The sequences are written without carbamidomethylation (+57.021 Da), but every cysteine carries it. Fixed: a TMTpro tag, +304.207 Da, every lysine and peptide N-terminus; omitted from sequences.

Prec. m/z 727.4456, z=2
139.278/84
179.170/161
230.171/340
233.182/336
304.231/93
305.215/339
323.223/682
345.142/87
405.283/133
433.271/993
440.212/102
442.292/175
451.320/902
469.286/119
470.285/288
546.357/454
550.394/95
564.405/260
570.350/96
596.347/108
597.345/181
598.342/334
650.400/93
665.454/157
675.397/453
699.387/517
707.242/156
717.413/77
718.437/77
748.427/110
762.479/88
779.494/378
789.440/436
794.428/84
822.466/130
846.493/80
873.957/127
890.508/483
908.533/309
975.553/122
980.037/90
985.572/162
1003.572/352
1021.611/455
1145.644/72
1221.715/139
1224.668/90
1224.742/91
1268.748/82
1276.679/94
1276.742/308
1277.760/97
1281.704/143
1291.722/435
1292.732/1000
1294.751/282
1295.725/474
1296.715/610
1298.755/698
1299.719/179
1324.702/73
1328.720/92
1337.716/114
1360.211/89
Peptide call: QIENTLK (99%)
Modified residues: only the fixed ones
Molecular formula: C52[13C]14H114N12[15N]4O19
Calculated monoisotopic mass: 1452.8797 Da
Matched intensity: 37%
Bond coverage: 6 of 6
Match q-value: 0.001
Source protein: Laminin subunit alpha-2 (LAMA2, P24043)
Protein's organism: Homo sapiens
Order taken from the database: none
Explained peaks: 305.22 intact tag, 345.14 internal ENT, 405.28 a1, 433.27 b1, 451.32 y1, 546.36 b2, 564.41 y2, 665.45 y3, 675.40 b3, 718.44 precursor-H2O²⁺, 762.48 y4-NH3, 779.49 y4, 789.44 b4, 908.53 y5, 985.57 b6-H2O, 1003.57 b6, 1021.61 y6

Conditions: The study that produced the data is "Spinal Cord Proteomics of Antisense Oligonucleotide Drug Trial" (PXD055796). The sample was obtained from Homo sapiens. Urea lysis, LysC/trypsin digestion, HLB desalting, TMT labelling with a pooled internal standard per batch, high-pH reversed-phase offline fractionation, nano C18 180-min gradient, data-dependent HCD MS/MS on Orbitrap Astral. Conditions of this sample: run type: fraction series; material: spinal cord tissue; extract: high-pH reversed-phase peptide fraction; fraction: 86. Digestion protease: trypsin. MS/MS on Orbitrap Astral, fragmentation by HCD.